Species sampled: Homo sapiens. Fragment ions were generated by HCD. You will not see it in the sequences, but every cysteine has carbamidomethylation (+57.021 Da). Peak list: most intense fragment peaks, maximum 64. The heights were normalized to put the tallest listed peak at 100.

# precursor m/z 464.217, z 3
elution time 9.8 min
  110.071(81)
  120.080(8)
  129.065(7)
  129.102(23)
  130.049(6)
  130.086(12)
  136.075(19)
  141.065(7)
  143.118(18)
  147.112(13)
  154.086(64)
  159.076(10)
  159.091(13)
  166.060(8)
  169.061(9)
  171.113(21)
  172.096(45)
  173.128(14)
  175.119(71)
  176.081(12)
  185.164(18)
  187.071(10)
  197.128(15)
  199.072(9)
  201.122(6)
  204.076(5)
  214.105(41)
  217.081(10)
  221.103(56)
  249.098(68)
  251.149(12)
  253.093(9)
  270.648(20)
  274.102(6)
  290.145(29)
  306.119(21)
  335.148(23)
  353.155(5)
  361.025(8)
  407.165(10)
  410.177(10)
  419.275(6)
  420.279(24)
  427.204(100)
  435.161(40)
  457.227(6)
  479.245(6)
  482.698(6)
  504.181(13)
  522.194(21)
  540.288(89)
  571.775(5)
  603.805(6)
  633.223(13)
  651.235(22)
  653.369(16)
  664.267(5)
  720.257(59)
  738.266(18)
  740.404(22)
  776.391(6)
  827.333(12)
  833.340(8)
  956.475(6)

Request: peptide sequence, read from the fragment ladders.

The precursor is at m/z 464.217, its charge is 3+, and its neutral mass is 1389.629 Da.

y series, read from the C-terminus, starting from water plus a proton (19.018):
y1 175.119: +156.101 = R
y2 290.145: +115.026 = D
y3 427.204: +137.059 = H
y4 540.288: +113.084 = L/I
y5 653.369: +113.081 = L/I
y6 740.404: +87.035 = S
y8 956.475: +216.071 = a gap (could be D + T, or E + S, in either order)
Difference between MH+ and the last y ion: 434.16 = a gap (residues unknown)

b ions read from the N-terminal end; the starting point is a proton (1.007):
b2 249.098: +248.091 = a gap (could be M(+15.99) + T, in either order)
b3 306.119: +57.021 = G
b4 435.161: +129.042 = E
b5 522.194: +87.033 = S
b6 651.235: +129.041 = E
b7 738.266: +87.031 = S

That gives <gap 248.091>GESESLLHDR; these steps do not settle the rest. L stands for leucine or isoleucine, which have the same mass.

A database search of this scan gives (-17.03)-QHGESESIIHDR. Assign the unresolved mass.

(-17.03)-QH accounts for the 248.091 gap (calc. 248.091).
The whole peptide comes to 1389.627 Da, against 1389.629 measured.

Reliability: almost certain
Peak identities: {"175.12": "y1 +R", "290.15": "y2 +D", "427.20": "y3 +H", "214.11": "y3++", "540.29": "y4 +I", "270.65": "y4++", "653.37": "y5 +I", "740.40": "y6 +S", "956.48": "y8 +SE", "571.78": "y10++ +GE", "249.10": "b2 +(-17.03)-QH", "306.12": "b3 +G", "435.16": "b4 +E", "522.19": "b5 +S", "651.24": "b6 +E", "738.27": "b7 +S", "410.18": "y3-NH3", "504.18": "b5-H2O", "633.22": "b6-H2O", "720.26": "b7-H2O", "833.34": "b8-H2O", "221.10": "a2", "407.17": "a4", "159.08": "internal GE-CO", "169.06": "internal GE-H2O", "173.13": "internal SI-CO", "187.07": "internal GE", "199.07": "internal ES-H2O", "201.12": "internal SI", "217.08": "internal ES", "251.15": "internal IH", "253.09": "internal HD", "274.10": "internal GES", "110.07": "Imm-H"}